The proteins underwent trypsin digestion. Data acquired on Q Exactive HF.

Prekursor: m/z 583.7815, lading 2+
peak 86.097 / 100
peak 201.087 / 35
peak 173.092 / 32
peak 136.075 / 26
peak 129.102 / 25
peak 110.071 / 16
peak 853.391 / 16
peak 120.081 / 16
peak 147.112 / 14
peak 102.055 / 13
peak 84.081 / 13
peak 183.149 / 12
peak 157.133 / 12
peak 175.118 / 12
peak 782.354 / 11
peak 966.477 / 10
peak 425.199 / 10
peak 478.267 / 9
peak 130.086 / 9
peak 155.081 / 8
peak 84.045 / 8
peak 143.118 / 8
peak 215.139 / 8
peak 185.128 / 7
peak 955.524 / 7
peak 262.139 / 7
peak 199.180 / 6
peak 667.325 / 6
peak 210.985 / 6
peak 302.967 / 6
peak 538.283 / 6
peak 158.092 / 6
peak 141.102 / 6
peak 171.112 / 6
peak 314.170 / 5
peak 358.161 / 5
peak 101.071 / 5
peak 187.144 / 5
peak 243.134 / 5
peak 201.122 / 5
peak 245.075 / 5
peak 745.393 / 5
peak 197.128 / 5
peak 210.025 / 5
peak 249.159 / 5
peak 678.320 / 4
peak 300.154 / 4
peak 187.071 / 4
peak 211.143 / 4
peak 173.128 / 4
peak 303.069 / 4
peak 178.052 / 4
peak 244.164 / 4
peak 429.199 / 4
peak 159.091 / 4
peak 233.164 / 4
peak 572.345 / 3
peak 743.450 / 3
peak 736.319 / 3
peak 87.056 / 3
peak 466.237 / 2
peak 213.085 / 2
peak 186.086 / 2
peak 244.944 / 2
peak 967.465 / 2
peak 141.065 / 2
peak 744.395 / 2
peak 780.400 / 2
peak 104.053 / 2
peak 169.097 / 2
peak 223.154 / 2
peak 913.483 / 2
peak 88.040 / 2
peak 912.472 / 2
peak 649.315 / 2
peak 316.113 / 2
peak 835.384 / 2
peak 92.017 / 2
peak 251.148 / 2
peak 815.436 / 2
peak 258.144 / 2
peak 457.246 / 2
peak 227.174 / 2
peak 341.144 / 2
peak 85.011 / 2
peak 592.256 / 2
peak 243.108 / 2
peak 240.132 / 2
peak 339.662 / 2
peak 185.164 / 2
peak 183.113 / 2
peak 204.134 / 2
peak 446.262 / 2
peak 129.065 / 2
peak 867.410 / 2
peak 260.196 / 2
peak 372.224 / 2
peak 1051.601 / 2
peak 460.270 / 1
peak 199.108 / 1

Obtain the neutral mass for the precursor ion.
1165.548 Da, i.e. (m/z − 1.00728) × 2.

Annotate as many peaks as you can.
84.045	imm E-H2O
84.081	imm K-NH3
86.097	imm L/I
88.040	imm D
102.055	imm E
129.102	y1-H2O
130.086	y1-NH3
136.075	imm Y
147.112	y1
157.133	LA-CO internal
173.092	a2
185.128	LA internal
187.071	AD internal
201.087	b2
215.139	EL-CO internal
243.134	EL internal
245.075	DE internal
262.139	y2
300.154	LAD internal
314.170	b3
316.113	ADE internal
358.161	DEL internal
425.199	y3
429.199	ELAD internal
538.283	y4
649.315	y5-H2O
667.325	y5
782.354	y6
835.384	y7-H2O
853.391	y7
966.477	y8

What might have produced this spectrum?
AELADELYDK
Est. probability: 99%
Not ruled out: none in contention

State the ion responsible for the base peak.
At m/z 86.097: imm L/I, corresponding to the immonium ion of leucine or isoleucine.

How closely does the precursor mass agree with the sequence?
theoretical_mz=583.7824; error=-1.6 ppm.

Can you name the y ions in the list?
y1, y2, y3, y4, y5, y6, y7 and y8.

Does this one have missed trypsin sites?
Missed sites: 0.